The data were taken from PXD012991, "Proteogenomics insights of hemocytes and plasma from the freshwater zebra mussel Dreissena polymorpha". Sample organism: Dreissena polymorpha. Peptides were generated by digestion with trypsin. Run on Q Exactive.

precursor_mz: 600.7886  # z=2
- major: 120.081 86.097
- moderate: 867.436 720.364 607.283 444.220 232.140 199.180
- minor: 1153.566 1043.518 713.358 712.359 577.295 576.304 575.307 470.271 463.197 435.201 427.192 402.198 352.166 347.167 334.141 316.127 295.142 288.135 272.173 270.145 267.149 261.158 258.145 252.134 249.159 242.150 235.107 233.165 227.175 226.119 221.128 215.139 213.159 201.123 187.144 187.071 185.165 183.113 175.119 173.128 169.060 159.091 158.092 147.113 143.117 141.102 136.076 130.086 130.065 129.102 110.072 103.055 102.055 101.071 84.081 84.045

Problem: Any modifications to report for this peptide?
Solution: No, none.

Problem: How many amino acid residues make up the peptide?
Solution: A total of 10 residues.

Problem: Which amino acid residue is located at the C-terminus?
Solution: R = arginine.

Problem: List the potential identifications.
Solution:
1. EGFFLYPDGR (0.99)

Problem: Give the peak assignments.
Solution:
175.119: y1 +R
232.140: y2 +G
347.167: y3 +D
444.220: y4 +P
607.283: y5 +Y
720.364: y6 +L
867.436: y7 +F
187.071: b2 +EG
334.141: b3 +F
158.092: y1-NH3
427.192: y4-NH3
295.142: y5-H2O^2
169.060: b2-H2O
316.127: b3-H2O
463.197: b4-H2O
102.055: a1
233.165: internal-FL-CO
261.158: internal-FL
352.166: internal-GFF
84.045: Imm-E-H2O
86.097: Imm-L/I
120.081: Imm-F
136.076: Imm-Y

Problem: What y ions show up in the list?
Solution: y1, y2, y3, y4, y5, y6 and y7.

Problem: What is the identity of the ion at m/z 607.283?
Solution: Assignment for m/z 607.283: y5, i.e. the last 5 residues (YPDGR), charge 1+.

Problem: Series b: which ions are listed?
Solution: b2 and b3.

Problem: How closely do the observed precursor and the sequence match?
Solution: m/z (calc) = 600.7878; error = +1.3 ppm.